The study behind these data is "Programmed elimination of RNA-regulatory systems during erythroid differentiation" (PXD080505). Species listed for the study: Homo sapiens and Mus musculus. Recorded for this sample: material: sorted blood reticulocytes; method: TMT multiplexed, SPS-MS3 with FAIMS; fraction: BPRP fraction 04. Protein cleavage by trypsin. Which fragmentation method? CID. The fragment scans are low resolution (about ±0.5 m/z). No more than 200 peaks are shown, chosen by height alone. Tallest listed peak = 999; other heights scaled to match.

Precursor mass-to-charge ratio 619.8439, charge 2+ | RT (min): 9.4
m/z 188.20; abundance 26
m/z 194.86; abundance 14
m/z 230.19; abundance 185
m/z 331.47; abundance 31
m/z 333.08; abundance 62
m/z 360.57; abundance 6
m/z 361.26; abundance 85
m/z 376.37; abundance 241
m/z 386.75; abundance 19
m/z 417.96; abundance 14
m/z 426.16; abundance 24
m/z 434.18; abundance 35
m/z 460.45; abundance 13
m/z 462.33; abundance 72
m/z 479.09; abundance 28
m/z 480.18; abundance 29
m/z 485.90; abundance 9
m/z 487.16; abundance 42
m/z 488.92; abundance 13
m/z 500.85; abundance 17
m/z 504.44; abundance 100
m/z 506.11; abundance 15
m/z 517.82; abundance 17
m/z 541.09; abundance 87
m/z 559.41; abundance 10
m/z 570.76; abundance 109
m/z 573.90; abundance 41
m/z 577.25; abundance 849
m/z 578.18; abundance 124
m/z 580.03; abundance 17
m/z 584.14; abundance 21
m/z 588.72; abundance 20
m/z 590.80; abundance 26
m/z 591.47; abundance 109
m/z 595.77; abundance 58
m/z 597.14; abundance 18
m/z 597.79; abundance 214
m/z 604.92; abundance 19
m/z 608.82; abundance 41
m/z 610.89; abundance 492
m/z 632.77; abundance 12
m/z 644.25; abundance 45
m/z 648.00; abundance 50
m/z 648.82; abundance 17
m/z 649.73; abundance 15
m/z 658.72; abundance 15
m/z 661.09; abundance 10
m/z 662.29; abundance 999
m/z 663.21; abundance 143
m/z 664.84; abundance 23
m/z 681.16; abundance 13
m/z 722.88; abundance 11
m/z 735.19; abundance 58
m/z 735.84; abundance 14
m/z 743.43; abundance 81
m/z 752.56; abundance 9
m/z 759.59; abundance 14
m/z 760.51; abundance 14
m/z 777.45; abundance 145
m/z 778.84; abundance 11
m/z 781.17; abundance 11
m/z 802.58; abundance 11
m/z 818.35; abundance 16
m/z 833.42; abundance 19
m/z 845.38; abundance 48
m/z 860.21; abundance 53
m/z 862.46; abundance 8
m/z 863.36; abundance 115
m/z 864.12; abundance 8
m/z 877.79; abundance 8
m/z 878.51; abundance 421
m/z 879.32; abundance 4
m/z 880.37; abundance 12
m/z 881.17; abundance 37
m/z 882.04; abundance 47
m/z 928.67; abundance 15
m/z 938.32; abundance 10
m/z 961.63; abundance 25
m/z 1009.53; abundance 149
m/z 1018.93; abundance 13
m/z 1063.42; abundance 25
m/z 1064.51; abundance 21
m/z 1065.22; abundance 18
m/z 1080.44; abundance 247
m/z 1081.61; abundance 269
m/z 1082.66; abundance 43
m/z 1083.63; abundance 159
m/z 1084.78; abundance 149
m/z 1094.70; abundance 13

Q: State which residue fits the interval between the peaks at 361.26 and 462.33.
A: Difference 101.07, in line with threonine (T) (residue mass 101.05).

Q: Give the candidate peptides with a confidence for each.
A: [+229.1629]-MTDASQK[+229.1629] (prob. 99%)

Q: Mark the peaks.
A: 361.26 (b1); 376.37 (y1); 434.18 (a2); 462.33 (b2); 504.44 (y2); 577.25 (b3); 578.18 (b3 isotope); 591.47 (y3); 610.89 (p-H2O++); 662.29 (y4); 663.21 (y4 isotope); 735.19 (b5); 777.45 (y5); 845.38 (b6-H2O); 863.36 (b6); 878.51 (y6); 879.32 (y6 isotope)

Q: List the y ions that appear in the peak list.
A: y1, y2, y3, y4, y5 and y6.

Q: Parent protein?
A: E3 ubiquitin-protein ligase RNF213 (Rnf213, E9Q555, Mus musculus), residues 221 to 227.

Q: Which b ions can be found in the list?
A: b1, b2, b3, b5 and b6.